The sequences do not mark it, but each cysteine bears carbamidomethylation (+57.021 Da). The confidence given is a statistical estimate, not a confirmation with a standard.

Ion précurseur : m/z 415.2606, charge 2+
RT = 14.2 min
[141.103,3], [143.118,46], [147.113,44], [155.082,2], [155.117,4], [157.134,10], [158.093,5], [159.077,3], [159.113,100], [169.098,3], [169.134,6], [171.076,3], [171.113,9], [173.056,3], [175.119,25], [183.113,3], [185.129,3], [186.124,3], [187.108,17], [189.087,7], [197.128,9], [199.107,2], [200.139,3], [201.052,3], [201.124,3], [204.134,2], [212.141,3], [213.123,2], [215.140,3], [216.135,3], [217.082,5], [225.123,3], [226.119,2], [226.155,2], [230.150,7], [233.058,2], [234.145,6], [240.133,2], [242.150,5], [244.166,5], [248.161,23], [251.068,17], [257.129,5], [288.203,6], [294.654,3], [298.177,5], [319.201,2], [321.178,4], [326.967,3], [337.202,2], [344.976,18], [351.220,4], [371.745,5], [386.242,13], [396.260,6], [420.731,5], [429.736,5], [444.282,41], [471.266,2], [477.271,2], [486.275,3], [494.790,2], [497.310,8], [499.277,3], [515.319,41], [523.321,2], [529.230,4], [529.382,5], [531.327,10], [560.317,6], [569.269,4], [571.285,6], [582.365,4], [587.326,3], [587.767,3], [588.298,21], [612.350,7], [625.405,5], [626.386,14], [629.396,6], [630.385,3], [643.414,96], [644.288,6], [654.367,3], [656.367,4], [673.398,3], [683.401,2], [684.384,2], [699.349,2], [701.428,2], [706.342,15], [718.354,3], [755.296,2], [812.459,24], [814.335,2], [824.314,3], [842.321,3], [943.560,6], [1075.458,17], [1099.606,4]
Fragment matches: 159.113 -> a2+; 643.414 -> y6+; 147.113 -> y1+; 515.319 -> y5+; 444.282 -> y4+; 248.161 -> y2+; 187.108 -> b2+; 626.386 -> y6-NH3+; 386.242 -> b4+; 197.128 -> internal PV; 497.310 -> y5-H2O+; 230.150 -> y2-H2O+; 396.260 -> internal VKAP; 169.134 -> internal PV-CO; 298.177 -> b3-NH3+; 242.150 -> b5++; 371.745 -> y7++; 625.405 -> y6-H2O+; 582.365 -> b6+; 169.098 -> b2-H2O+; 201.124 -> internal VT; 200.139 -> internal KA; 183.113 -> internal VT-H2O
Suggested sequence: SVKAPVTK [0.99]
Modified residues: none | Chemical formula: C37H68N10O11 | Theoretical neutral mass: 828.5069 Da | Matched intensity: 51% | Bonds covered: 7 of 7 | Protein: PDZ and LIM domain protein 1 (PDLIM1, O00151) | Measured neutral mass: 828.507 Da

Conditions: Derived from Homo sapiens. Protein cleavage by trypsin.